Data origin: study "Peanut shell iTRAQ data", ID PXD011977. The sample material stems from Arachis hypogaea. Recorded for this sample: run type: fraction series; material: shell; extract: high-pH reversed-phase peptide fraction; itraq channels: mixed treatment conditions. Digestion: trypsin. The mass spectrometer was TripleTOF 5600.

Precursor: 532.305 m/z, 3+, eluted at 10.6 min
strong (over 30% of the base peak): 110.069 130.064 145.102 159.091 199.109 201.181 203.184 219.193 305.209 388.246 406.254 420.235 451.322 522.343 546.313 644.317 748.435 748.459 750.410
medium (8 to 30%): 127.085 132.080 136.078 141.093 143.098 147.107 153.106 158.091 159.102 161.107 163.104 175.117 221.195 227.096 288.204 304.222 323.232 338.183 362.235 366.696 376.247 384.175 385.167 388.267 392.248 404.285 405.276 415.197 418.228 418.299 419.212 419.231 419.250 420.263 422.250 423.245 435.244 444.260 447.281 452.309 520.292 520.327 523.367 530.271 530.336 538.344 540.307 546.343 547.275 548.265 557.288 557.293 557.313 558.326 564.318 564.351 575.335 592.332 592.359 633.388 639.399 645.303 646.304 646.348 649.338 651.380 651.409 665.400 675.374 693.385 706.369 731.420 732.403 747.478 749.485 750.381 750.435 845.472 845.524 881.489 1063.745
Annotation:
  159.091 imm(W)
  406.254 b1
  451.322 y1
  564.351 a2
  592.332 b2
  633.388 y3-18
  651.409 y3
  665.400 a3
  675.374 b3-18
  693.385 b3
  731.420 y4-17
  732.403 b4-18
  748.459 y4
  750.410 b4
Top hit: (itraq8)-TWTGPPEAK(itraq8)
Confidence: very strong
Modified residues: an iTRAQ 8-plex tag on the N-terminus and an iTRAQ 8-plex tag on K9; Bond coverage: 7 of 8; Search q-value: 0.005; Residues the ladder does not order: E7-A8